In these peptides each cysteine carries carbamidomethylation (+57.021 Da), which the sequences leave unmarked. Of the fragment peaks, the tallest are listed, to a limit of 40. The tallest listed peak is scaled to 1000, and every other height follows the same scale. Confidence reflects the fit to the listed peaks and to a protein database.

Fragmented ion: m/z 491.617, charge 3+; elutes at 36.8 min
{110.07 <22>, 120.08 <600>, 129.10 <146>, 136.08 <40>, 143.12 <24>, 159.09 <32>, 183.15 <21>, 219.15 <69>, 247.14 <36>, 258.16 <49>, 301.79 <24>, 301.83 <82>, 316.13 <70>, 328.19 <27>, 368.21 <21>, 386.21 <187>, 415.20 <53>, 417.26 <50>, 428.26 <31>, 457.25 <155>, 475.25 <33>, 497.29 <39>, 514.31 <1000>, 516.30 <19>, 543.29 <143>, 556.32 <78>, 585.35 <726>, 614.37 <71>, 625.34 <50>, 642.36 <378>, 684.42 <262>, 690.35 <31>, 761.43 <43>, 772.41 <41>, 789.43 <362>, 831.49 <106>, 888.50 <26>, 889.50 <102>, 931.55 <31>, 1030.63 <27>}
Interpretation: KWEVVFVAPNRK
How sure: 99%
Other possibilities: nothing close
Explained intensity: 85%
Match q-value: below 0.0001
Protein: Phosphopantothenate-cysteine ligase (SMACR_05243, A0A8S8ZTD0)
Residues: 335-346
Taxon: Sordaria macrospora
Measured neutral mass: 1471.829 Da
Order not fixed by the main ion series: K1-V4, N10-K12
Assignments: 120.08 is imm F; 129.10 is y1-H2O; 159.09 is imm W; 219.15 is int(VF-CO); 247.14 is int(VF); 316.13 is int(WE); 328.19 is int(EVV); 368.21 is int(PNR); 386.21 is b6-H2O²⁺; 415.20 is int(WEV); 417.26 is y3; 475.25 is int(EVVF); 497.29 is y4-NH3; 514.31 is y4; 543.29 is b4; 585.35 is y5; 614.37 is a5; 625.34 is b5-NH3; 642.36 is b5; 684.42 is y6; 761.43 is a6; 789.43 is b6; 831.49 is y7; 888.50 is b7

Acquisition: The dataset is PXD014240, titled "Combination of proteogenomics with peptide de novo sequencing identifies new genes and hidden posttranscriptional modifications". The sample material stems from Sordaria macrospora. The sample: strain: R19027 (wild type); genotype: wild type; genome: PRJNA391581; material: mycelium; time: 7 days; medium: BMM liquid medium; method: trypsin digestion, pH 8. Peptides were produced with trypsin as the protease.